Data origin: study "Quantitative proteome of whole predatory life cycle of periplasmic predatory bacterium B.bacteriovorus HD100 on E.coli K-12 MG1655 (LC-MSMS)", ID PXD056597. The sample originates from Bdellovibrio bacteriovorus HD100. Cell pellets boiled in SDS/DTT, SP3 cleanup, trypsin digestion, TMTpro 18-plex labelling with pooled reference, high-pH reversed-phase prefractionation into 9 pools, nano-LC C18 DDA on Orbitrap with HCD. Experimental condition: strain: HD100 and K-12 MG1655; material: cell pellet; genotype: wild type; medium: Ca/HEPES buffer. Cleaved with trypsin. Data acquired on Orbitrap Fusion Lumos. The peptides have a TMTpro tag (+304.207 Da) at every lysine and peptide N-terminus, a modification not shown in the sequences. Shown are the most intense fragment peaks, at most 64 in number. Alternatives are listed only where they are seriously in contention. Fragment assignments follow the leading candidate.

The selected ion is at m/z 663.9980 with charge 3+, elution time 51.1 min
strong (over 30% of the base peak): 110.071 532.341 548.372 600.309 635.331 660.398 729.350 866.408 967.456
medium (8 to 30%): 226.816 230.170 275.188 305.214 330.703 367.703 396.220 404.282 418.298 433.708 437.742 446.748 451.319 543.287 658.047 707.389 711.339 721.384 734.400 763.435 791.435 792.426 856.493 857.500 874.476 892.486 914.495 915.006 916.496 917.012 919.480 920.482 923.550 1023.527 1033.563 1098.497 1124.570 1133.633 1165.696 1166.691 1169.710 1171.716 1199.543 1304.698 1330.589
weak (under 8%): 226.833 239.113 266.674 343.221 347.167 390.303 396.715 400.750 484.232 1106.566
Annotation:
y(3) 347.167
y(5) 543.287
y(6) 600.309
y(7) 729.350
y(8) 866.408
y(8)²⁺ 433.708
y(9) 967.456
y(9)²⁺ 484.232
y(10) 1098.497
y(11) 1199.543
y(12) 1330.589
b(1) 418.298
b(2) 532.341
b(3) 660.398
b(4) 791.435
b(5) 892.486
b(6) 1023.527
b(7) 1124.570
y(7)-H2O 711.339
b(5)-H2O 874.476
b(7)-H2O 1106.566
a(1) 390.303
TH internal 239.113
immonium H 110.071
tag ion 305.214
Peptide call: INQMTMTHEGPVGDR
Reliability: firm
Mods: only the fixed ones
Precursor mass error: -0.6 ppm
Backbone bonds with an ion: 11 of 14
From protein: MOSC domain-containing protein (B9G79_07485, A0A1Z3N7J6)
Order taken from the database: P11-V12, G13-R15
Probably co-isolated: GGSEVGQLVGNHPK, charge 3, m/z 663.04; its peaks: y(1) 451.319, y(2) 548.372, b(4) 635.331, b(5) 734.400, y(5) 856.493, b(7) 919.480